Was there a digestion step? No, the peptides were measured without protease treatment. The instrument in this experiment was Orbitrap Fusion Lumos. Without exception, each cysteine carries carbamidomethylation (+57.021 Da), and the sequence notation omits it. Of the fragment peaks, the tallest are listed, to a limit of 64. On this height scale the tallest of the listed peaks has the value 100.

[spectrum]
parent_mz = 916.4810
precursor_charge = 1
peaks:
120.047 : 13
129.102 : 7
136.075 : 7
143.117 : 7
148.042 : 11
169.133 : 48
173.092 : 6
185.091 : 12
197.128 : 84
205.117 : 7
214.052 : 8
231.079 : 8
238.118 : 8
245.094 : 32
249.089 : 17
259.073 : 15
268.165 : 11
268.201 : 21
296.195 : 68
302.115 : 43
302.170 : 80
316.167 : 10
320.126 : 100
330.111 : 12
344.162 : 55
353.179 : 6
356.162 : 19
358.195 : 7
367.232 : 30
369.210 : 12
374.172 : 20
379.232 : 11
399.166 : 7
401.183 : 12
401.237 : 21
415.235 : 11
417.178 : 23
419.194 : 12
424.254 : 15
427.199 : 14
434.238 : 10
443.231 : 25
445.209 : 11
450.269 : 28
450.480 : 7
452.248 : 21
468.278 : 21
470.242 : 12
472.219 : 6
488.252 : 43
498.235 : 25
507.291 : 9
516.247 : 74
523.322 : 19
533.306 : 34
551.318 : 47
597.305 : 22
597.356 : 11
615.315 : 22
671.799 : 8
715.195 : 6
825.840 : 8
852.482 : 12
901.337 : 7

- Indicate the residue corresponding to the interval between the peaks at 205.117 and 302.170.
  Between the peaks lies a gap of 97.053, matching proline (P), for which the residue mass is 97.053.

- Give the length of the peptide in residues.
  Residues: 9.

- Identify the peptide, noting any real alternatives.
  ATM[Oxidation]PVVPSV, probability 0.99

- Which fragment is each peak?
  205.12 [y2], 302.17 [y3], 401.24 [y4], 597.36 [y6], 173.09 [b2], 320.13 [b3], 417.18 [b4], 516.25 [b5], 615.32 [b6], 353.18 [b4-CH4SO], 399.17 [b4-H2O], 452.25 [b5-CH4SO], 498.24 [b5-H2O], 551.32 [b6-CH4SO], 597.31 [b6-H2O], 488.25 [a5], 852.48 [prec-CH4SO], 296.20 [internal PVV], 344.16 [internal M[Oxidation]PV], 443.23 [internal M[Oxidation]PVV], 445.21 [internal TM[Oxidation]PV]

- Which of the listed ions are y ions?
  y2, y3, y4 and y6.

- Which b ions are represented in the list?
  b2, b3, b4, b5 and b6.